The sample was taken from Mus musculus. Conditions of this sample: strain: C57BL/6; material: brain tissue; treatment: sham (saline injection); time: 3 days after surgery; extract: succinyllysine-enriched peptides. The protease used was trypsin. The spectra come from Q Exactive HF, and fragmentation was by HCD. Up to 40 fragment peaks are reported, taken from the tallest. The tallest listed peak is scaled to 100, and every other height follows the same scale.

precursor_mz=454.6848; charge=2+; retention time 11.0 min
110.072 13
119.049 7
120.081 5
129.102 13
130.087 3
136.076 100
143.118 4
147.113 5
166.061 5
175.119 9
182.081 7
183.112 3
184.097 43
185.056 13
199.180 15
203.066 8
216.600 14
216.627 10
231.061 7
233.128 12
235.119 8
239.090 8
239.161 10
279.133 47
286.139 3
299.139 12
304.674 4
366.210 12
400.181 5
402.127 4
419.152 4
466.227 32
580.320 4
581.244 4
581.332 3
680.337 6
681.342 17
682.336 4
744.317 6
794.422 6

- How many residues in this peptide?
  Residue count: 7.

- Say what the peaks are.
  {"182.081": "y1+ +Y", "279.133": "y2+ +P", "231.061": "b2+ +DD", "402.127": "b4+ +NG", "203.066": "a2+", "400.181": "internal NGK(+100.02)", "136.076": "imm Y"}

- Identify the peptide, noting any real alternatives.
  #1 DDNGK(+100.02)PY (90%)

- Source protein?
  Aspartate aminotransferase, mitochondrial (Got2, P05202), residues 69 to 75.

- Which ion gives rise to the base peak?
  mz=136.076; ion=imm Y; description=the immonium ion of tyrosine

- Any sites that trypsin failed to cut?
  No, none.